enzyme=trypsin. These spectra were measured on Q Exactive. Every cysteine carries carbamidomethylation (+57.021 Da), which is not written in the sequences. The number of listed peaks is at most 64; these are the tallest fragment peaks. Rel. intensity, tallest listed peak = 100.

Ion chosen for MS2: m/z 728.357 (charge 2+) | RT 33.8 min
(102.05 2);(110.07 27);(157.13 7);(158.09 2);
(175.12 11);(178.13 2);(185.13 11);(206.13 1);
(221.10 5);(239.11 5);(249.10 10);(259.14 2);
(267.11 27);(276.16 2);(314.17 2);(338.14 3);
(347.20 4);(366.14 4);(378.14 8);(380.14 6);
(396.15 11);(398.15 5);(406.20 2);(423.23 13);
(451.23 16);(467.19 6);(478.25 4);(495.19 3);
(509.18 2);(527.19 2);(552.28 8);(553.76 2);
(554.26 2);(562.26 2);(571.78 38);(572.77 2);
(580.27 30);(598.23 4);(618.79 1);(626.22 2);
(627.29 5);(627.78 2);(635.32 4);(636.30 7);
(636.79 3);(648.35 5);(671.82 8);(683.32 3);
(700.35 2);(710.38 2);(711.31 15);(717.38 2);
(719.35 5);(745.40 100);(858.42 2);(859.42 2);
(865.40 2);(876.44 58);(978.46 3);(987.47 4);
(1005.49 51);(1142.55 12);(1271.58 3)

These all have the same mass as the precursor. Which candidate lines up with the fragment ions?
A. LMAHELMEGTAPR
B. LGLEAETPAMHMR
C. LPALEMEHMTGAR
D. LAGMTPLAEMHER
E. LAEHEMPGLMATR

E: LAEHEMPGLMATR. How many b and y ions match? 2 for A, 2 for B, 2 for C, 5 for D and 18 for E.

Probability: 0.99
Interpreted peaks: imm E 102.05, imm H 110.07, a(2) 157.13, y(1)-NH3 158.09, y(1) 175.12, b(2) 185.13, internal EH-CO 239.11, internal EH-H2O 249.10, y(2)-NH3 259.14, internal EH 267.11, y(2) 276.16, b(3) 314.17, internal AEH 338.14, y(3) 347.20, internal EHE-H2O 378.14, internal HEM-H2O 380.14, internal EHE 396.15, internal HEM 398.15, a(4) 423.23, b(4) 451.23, internal AEHE 467.19, y(4) 478.25, internal EHEM 527.19, a(5) 552.28, b(5)-H2O 562.26, y(10)++ 571.78, b(5) 580.27, y(11)-H2O++ 627.29, y(11)-NH3++ 627.78, y(11)++ 636.30, y(6) 648.35, y(12)++ 671.82, a(6) 683.32, b(6) 711.31, precursor-H2O++ 719.35, y(7) 745.40, y(8)-NH3 859.42, y(8) 876.44, y(9)-H2O 987.47, y(9) 1005.49, y(10) 1142.55, y(11) 1271.58